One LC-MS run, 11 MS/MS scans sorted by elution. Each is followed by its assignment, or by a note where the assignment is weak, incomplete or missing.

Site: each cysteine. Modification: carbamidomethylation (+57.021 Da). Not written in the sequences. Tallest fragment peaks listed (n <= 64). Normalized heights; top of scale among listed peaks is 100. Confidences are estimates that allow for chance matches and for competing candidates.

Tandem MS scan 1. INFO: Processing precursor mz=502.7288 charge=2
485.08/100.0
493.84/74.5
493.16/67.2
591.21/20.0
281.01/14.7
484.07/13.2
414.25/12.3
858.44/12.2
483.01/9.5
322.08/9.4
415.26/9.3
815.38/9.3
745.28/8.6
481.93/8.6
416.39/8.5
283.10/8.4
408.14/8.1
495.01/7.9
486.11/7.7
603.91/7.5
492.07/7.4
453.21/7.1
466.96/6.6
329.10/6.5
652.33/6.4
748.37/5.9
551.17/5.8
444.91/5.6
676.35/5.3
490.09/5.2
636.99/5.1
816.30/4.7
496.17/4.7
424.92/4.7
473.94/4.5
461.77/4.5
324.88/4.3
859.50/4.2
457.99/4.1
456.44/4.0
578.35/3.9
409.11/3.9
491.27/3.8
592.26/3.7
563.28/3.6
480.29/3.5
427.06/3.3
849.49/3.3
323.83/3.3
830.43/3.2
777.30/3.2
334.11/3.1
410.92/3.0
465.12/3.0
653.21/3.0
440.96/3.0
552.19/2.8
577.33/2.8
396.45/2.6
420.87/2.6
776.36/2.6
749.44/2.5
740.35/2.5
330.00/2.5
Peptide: STYTGGDFR as its M+1 isotope
Confidence: highly likely
Next best: none found
Assigned peaks: 322.08: y2, 551.17: y5, 652.33: y6, 815.38: y7, 408.14: y7^2+, 453.21: b4, 334.11: b3-18, 493.16: precursor-18^2+, 552.19: y5 isotope, 653.21: y6 isotope, 816.30: y7 isotope

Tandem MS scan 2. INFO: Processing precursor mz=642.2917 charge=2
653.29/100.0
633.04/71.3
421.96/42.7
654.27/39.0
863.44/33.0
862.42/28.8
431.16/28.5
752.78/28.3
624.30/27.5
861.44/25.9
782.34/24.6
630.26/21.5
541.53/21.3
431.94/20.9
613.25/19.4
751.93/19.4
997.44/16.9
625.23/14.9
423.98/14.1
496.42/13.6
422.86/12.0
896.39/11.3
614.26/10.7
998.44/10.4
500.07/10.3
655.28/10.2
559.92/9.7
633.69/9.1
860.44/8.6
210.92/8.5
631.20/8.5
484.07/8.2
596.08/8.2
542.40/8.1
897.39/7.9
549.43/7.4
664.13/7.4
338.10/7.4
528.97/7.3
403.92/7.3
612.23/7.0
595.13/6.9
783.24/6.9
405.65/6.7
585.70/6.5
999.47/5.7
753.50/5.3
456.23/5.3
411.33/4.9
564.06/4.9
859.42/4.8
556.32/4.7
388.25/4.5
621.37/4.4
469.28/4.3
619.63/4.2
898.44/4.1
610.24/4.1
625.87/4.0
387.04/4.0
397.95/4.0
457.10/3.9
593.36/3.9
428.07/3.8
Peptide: VGETNEPSMYR as its M+1 isotope
Confidence: almost certain
Next best: none found
Assigned peaks: 338.10: y2, 469.28: y3, 556.32: y4, 653.29: y5, 782.34: y6, 896.39: y7, 997.44: y8, 387.04: b4, 630.26: b6, 612.23: b6-18, 613.25: b6-17, 633.04: precursor-18^2+, 631.20: b6 isotope, 654.27: y5 isotope, 783.24: y6 isotope, 897.39: y7 isotope, 998.44: y8 isotope

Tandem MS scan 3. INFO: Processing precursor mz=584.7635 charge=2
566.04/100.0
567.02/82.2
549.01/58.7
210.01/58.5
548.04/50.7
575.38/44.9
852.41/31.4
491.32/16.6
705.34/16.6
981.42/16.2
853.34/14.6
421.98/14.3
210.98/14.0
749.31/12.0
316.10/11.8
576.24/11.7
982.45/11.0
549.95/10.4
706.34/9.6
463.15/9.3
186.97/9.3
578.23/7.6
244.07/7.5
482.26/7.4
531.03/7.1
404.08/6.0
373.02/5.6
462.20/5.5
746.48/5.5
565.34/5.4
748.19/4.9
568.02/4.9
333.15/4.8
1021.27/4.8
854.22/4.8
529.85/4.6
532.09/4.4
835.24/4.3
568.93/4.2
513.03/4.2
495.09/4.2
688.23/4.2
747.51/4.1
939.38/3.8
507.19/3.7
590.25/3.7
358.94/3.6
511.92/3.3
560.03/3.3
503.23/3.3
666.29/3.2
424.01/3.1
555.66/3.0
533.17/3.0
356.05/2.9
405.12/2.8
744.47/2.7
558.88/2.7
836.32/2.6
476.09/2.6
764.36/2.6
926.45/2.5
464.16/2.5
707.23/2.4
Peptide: GEEFDGAESVK as its M+1 isotope
Confidence: almost certain
Next best: none found
Assigned peaks: 333.15: y3, 462.20: y4, 590.25: y6, 705.34: y7, 852.41: y8, 981.42: y9, 491.32: y9^2+, 186.97: b2, 316.10: b3, 463.15: b4, 578.23: b5, 835.24: b8, 575.38: precursor-18^2+, 464.16: b4 isotope, 836.32: b8 isotope, 853.34: y8 isotope, 982.45: y9 isotope

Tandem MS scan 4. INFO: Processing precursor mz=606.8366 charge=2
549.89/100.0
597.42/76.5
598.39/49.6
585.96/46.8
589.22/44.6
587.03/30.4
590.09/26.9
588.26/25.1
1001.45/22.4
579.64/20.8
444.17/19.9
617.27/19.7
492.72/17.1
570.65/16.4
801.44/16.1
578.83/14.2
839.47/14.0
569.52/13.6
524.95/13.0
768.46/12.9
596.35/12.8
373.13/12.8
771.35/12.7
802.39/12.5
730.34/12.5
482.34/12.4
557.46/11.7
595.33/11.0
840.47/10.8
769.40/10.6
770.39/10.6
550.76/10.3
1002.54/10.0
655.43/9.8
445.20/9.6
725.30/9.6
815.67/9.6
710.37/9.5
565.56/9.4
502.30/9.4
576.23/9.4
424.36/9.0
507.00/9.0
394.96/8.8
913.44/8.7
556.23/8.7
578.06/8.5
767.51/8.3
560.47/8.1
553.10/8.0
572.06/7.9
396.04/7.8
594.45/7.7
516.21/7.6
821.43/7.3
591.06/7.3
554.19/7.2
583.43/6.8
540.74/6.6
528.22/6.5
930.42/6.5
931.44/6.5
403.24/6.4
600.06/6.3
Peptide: IPAEALDVVER as its M+1 isotope
Confidence: almost certain
Next best: none found
Assigned peaks: 403.24: y3, 502.30: y4, 617.27: y5, 730.34: y6, 801.44: y7, 930.42: y8, 1001.45: y9, 549.89: y10^2+, 482.34: b5, 595.33: b6, 710.37: b7, 913.44: y8-17, 540.74: y10-18^2+, 597.42: precursor-18^2+, 1002.54: y9 isotope

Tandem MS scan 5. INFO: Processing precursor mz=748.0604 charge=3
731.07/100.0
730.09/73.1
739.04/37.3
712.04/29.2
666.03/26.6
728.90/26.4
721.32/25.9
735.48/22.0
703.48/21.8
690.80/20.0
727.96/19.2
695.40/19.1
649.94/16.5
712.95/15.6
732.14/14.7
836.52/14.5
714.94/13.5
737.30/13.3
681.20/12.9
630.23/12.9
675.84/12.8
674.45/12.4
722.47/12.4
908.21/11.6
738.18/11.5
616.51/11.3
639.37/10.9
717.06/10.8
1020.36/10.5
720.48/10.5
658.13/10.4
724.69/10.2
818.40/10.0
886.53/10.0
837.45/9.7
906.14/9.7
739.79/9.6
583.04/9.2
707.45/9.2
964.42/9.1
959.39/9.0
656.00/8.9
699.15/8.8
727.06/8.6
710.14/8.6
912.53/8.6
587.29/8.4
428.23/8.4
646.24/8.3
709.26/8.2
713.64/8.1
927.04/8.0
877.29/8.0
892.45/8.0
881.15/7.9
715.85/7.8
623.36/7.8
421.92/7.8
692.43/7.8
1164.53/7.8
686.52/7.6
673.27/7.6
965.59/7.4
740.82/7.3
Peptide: VLWANHGDAISIQYSGTPALK as its M+1 isotope
Confidence: almost certain
Next best: none found
Assigned peaks: 428.23: y4, 673.27: y7, 836.52: y8, 886.53: y17^2+, 721.32: b6, 818.40: y8-18, 583.04: y11^2+ or b11^2+, 639.37: y12^2+ or b12^2+, 703.48: b13^2+ or b6-18, 964.42: y9 or b9, 722.47: b6 isotope, 837.45: y8 isotope

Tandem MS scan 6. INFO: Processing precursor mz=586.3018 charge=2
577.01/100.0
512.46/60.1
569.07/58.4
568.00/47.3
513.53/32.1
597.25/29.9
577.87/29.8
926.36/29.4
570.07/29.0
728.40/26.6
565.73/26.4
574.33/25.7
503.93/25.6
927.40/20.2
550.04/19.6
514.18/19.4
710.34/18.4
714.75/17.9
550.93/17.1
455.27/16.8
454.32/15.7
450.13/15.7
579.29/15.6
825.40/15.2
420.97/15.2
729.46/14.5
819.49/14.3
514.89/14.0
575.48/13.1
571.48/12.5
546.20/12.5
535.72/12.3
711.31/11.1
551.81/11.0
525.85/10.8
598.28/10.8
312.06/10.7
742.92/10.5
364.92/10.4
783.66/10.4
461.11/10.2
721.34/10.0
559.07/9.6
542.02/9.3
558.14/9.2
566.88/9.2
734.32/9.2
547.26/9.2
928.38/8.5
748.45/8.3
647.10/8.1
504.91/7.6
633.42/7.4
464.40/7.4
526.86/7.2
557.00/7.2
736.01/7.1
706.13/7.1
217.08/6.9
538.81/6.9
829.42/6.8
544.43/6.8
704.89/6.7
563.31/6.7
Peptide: FPTDIFFQR as its M+1 isotope
Confidence: almost certain
Next best: none found
Assigned peaks: 450.13: y3, 597.25: y4, 710.34: y5, 825.40: y6, 926.36: y7, 512.46: y8^2+, 461.11: b4, 574.33: b5, 721.34: b6, 217.08: a2, 577.01: precursor-18^2+, 575.48: b5 isotope, 598.28: y4 isotope, 711.31: y5 isotope, 927.40: y7 isotope

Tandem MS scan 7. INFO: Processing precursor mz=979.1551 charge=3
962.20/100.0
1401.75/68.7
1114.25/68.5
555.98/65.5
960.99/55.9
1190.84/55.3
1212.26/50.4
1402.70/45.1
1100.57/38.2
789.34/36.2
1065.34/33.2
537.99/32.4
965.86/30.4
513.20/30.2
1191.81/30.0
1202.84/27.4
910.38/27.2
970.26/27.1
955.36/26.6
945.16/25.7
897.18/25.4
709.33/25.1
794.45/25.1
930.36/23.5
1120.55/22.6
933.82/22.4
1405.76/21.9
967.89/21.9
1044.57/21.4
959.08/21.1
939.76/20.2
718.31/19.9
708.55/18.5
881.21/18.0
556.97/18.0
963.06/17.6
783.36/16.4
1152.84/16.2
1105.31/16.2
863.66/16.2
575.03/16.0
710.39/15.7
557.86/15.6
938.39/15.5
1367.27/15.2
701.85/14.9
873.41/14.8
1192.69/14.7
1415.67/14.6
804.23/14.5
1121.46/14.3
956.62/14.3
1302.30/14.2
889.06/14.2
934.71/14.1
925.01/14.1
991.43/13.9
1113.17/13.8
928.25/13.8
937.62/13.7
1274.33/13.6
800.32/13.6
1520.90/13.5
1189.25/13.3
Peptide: AAAADIPVPQVEATADPVVETTADAAAGDAK
Confidence: highly likely
Next best: none found
Assigned peaks: 718.31: y8, 789.34: y9, 991.43: y11, 1120.55: y12, 1415.67: y15, 708.55: y15^2+, 1114.25: y23^2+, 1212.26: y25^2+, 513.20: b6, 709.33: b8, 1405.76: b15, 1520.90: b16, 1202.84: b25^2+, 1302.30: b28^2+, 873.41: y10-17, 1100.57: b23-18^2+, 1065.34: y22^2+ or b22-18^2+, 1121.46: y12 isotope

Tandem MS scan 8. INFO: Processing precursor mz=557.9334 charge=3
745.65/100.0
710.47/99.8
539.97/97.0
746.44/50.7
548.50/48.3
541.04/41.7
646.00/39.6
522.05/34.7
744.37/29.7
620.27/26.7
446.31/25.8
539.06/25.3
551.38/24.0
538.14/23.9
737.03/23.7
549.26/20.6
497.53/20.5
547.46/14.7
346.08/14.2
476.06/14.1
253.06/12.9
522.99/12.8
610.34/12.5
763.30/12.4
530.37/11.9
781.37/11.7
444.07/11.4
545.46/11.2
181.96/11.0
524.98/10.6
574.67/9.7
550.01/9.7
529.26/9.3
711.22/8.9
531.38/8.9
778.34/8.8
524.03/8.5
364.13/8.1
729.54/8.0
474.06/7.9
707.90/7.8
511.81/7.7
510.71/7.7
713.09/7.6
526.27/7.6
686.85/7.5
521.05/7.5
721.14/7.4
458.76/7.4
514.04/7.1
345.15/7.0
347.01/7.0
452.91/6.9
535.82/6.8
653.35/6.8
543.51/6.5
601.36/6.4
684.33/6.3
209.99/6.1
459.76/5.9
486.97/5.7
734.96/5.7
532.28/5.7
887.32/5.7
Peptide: FQSSAVSALQEAAEAY
Confidence: highly likely
Next best: none found
Assigned peaks: 181.96: y1, 253.06: y2, 653.35: y6, 781.37: y7, 521.05: b5, 620.27: b6, 778.34: b8, 446.31: b9^2+, 574.67: b11^2+, 610.34: b12^2+, 646.00: b13^2+, 710.47: b14^2+, 745.65: b15^2+, 364.13: y3-18, 763.30: y7-18, 345.15: b3-18, 346.08: b3-17, 601.36: b12-18^2+, 737.03: b15-18^2+

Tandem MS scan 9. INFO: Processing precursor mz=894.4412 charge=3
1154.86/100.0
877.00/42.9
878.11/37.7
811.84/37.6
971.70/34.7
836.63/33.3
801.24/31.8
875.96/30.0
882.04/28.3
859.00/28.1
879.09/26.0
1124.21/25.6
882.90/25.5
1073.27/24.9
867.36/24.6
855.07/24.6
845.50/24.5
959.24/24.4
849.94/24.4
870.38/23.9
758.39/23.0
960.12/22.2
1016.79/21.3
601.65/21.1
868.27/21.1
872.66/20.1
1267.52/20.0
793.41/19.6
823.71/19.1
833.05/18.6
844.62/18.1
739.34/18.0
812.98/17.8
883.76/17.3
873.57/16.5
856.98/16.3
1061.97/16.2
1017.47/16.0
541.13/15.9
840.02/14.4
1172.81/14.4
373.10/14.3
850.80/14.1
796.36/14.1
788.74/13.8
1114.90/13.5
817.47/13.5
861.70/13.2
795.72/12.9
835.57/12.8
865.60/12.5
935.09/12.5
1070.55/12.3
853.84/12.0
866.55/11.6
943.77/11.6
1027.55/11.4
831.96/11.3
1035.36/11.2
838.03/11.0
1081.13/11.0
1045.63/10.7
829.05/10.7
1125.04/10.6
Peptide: unidentified

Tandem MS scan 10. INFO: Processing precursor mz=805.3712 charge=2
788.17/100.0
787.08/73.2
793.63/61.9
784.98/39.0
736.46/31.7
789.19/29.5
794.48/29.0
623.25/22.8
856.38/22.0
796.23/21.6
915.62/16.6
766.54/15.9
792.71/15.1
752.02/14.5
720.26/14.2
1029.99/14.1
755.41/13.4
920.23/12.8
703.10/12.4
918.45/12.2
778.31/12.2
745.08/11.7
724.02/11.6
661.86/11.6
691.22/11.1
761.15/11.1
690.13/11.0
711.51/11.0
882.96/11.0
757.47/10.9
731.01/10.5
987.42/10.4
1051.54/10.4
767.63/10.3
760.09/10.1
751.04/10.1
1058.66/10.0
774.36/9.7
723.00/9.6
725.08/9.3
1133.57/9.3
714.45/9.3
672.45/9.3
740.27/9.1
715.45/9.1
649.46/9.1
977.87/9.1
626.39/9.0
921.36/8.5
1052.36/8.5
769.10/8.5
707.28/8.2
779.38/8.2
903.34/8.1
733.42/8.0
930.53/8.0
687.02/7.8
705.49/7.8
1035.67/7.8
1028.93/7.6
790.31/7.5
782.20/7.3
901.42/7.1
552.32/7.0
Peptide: LDSDGAMLAIADMMR
Confidence: more likely than not
Next best: none found
Assigned peaks: 552.32: y4, 623.25: y5, 736.46: y6, 1051.54: y9, 690.13: b7, 987.42: b10, 1058.66: b11, 856.38: b9-18, 1052.36: y9 isotope

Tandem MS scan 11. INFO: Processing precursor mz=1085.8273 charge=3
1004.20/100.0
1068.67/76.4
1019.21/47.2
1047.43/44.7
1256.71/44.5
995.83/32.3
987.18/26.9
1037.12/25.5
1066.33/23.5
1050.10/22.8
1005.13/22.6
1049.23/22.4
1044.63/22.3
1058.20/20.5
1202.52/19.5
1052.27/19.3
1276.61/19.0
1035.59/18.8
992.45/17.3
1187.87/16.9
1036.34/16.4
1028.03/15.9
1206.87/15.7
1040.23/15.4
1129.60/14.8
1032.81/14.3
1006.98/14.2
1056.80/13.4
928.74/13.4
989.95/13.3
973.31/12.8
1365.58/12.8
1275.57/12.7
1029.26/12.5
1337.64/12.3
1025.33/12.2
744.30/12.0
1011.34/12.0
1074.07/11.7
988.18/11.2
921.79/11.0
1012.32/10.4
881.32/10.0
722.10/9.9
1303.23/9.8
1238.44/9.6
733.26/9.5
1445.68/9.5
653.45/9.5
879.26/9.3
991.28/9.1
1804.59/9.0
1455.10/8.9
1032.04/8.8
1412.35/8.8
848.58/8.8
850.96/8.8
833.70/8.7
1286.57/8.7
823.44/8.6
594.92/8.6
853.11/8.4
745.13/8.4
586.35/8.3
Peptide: SAGLDIDDIDLFELNEAFASQFVYCCNK as its M+1 isotope
Confidence: about even
Next best: none found
Assigned peaks: 744.30: y5, 1276.61: y10, 1275.57: b12, 881.32: b16^2+, 989.95: b18^2+, 1068.67: b20^2+, 1206.87: b22^2+, 1337.64: b24^2+, 973.31: y7-17

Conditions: The protease here was trypsin. Which fragmentation method? CID. Expect fragment mass errors of up to 0.5 m/z.